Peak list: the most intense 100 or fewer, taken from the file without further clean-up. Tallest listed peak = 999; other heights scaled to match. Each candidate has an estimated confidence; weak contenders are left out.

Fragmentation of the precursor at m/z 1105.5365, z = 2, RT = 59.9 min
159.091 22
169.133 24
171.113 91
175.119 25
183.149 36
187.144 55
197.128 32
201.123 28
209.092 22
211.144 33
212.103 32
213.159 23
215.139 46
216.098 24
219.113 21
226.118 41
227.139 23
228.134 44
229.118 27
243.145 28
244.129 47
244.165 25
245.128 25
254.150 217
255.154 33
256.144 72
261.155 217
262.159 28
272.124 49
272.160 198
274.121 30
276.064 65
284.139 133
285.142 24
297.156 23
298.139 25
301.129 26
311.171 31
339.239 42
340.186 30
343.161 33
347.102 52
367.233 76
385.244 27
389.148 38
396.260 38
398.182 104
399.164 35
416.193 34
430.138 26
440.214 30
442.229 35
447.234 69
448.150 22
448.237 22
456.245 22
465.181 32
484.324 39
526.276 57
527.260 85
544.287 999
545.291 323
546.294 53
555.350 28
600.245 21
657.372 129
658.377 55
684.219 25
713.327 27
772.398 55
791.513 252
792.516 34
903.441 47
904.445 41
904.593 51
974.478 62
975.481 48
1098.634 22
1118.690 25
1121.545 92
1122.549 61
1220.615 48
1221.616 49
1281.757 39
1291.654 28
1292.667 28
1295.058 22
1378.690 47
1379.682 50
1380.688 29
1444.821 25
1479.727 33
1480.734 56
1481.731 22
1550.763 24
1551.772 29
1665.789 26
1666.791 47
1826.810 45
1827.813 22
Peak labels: y2 +NK = 261.155; y3 +W = 447.234; y4 +P = 544.287; y5 +I = 657.372; y6 +D = 772.398; y7 +M = 903.441; y8 +A = 974.478; y9 +F = 1121.545; y10 +V = 1220.615; y11 +A = 1291.654; y12 +S = 1378.690; y13 +T = 1479.727; y14 +A = 1550.763; y15 +D = 1665.789; b2 +GL = 171.113; b3 +T = 272.160; b4 +L = 385.244; b16 = 1666.791; y2-H2O = 243.145; y2-NH3 = 244.129; y4-H2O = 526.276; b3-H2O = 254.150; b4-H2O = 367.233; b5-H2O = 527.260; b7-H2O = 713.327; a3 = 244.165; int(IP-CO) = 183.149; int(LT-CO) = 187.144; int(LT-H2O) = 197.128; int(DI-CO) = 201.123; int(IP) = 211.144; int(LT) = 215.139; int(FA) = 219.113; int(DI) = 229.118; int(PW-CO) = 256.144; int(LC(+57.02)) = 274.121; int(C(+57.02)D) = 276.064; int(PW) = 284.139; int(WN) = 301.129; int(C(+57.02)DA) = 347.102; int(LC(+57.02)D) = 389.148; int(PWN) = 398.182; int(C(+57.02)DAT) = 448.150; int(FAMD) = 465.181; imm W = 159.091; b3-H2O iso1 = 255.154; y2 iso1 = 262.159; int(PW) iso1 = 285.142; y3 iso1 = 448.237; y4 iso1 = 545.291; y4 iso2 = 546.294; y5 iso1 = 658.377; y7 iso1 = 904.445; y8 iso1 = 975.481; y9 iso1 = 1122.549; y10 iso1 = 1221.616; y11 iso1 = 1292.667; y12 iso1 = 1379.682; y12 iso2 = 1380.688; y13 iso1 = 1480.734; y13 iso2 = 1481.731; y14 iso1 = 1551.772
Best match: GLTLC(+57.02)DATSAVFAMDIPWNK
Probability correct: 99%
Close rivals: -
PTMs: carbamidomethylation on C5; Elemental formula: C98H152N24O30S2; Calculated monoisotopic mass: 2209.0548 Da; Precursor mass error: +1.7 ppm; Order taken from the database: G1-L2, N19-K20

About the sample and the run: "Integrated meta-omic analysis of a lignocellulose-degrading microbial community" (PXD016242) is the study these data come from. The sample: organism: SEM1b microbial consortium (Ruminiclostridium thermocellum, Coprothermobacter proteolyticus, Methanothermobacter thermautotrophicus and others); material: cells from culture; medium: spruce cellulose medium; time: 13 h. Digestion: trypsin. How were the spectra acquired? On Q Exactive, using HCD.